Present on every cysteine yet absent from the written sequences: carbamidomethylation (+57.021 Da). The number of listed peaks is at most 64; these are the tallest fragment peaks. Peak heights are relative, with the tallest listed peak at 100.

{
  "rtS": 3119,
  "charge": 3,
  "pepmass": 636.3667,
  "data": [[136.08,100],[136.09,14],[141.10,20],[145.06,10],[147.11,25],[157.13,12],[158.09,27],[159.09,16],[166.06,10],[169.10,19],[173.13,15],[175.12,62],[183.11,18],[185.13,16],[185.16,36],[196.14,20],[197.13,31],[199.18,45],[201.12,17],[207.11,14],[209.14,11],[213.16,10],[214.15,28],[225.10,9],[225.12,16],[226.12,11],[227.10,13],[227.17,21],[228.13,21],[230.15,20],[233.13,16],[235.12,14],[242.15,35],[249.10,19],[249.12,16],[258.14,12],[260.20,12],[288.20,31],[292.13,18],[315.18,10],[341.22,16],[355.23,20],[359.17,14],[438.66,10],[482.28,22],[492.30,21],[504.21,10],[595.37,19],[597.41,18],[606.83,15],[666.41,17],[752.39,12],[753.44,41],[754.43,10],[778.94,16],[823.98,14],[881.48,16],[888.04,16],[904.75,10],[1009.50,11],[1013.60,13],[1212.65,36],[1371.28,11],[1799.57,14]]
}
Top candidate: LLQIVQPAYQSALGHIR
Estimated confidence: low
Other contenders: LLQLVQPAYQSALGHIR - low
The I/L forms fit the peaks equally well.
Observed mass: 1906.078 Da
Assigned peaks for the first candidate: 136.08 imm. Y, 158.09 y1-NH3, 175.12 y1, 199.18 a2, 227.17 b2, 233.13 y4-NH3(2+), 242.15 internal ALG, 288.20 y2, 341.22 internal QIV, 355.23 b3, 482.28 y4, 595.37 y5, 606.83 y11(2+), 666.41 y6, 753.44 y7, 881.48 y8, 1212.65 y11

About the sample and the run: The proteins had been digested by trypsin. The data were collected using HCD fragmentation.